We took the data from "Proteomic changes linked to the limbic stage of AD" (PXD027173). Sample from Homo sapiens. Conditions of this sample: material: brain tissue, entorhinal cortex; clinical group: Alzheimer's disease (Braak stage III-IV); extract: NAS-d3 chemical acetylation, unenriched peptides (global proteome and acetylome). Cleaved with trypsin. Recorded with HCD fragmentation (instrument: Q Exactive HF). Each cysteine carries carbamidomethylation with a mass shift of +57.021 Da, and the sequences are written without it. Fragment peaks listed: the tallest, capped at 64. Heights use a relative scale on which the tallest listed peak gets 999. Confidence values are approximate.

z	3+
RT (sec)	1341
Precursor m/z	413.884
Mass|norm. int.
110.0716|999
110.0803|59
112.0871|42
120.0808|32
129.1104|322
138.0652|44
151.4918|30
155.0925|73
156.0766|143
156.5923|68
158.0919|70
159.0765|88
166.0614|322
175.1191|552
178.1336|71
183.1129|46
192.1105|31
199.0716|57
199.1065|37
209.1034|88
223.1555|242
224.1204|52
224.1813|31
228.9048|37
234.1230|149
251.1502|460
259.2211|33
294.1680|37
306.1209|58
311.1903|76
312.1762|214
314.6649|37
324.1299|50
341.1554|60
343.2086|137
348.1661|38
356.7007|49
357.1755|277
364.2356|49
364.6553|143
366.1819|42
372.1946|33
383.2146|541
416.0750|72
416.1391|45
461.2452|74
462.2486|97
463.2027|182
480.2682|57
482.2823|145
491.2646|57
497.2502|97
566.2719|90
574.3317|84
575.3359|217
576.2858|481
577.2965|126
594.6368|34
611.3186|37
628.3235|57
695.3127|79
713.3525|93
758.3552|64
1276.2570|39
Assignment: T[+79.9663]VQHVLVAHR, secure
Modified residues: phosphorylation on T1
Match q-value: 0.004
Observed mass: 1238.630 Da
Peptide ends: one end was not made by the enzyme
Marked peaks:
immonium H	110.07
immonium R-NH3	112.09
y_2 2+	156.59
y_1-NH3	158.09
y_1	175.12
b_2-H3PO4	183.11
y_3 2+	192.11
y_2-H2O	294.17
y_2	312.18
y_3	383.21
y_4	482.28
b_6	758.36